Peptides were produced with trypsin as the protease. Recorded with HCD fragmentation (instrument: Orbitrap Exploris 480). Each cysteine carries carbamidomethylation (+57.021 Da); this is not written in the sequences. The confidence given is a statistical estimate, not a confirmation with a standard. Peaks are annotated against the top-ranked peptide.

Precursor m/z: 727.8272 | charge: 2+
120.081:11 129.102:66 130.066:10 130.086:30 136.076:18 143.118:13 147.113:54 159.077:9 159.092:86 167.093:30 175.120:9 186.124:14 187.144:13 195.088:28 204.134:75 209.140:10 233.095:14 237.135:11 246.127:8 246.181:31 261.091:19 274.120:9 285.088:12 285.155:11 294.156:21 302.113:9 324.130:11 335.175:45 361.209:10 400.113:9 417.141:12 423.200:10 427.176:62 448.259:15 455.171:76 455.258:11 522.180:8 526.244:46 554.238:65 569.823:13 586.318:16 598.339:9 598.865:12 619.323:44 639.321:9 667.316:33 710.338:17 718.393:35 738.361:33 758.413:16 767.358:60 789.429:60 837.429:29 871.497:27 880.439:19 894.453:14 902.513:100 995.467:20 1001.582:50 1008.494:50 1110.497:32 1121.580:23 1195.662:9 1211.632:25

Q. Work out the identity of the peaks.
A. 147.11 = y(1) | 246.18 = y(2) | 361.21 = y(3) | 710.34 = y(6) | 767.36 = y(7) | 880.44 = y(8) | 995.47 = y(9) | 1110.50 = y(10) | 159.08 = b(2) | 129.10 = y(1)-H2O | 130.09 = y(1)-NH3 | 417.14 = int. WDD | 136.08 = imm Y | 159.09 = imm W

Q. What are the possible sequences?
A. ASWDDIGGYEDVK
Estimated probability: 0.99

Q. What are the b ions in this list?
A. b2.

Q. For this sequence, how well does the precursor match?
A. Taking 727.8253 as the calculated m/z, the error equals +2.5 ppm.

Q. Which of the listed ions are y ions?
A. y1, y2, y3, y6, y7, y8, y9 and y10.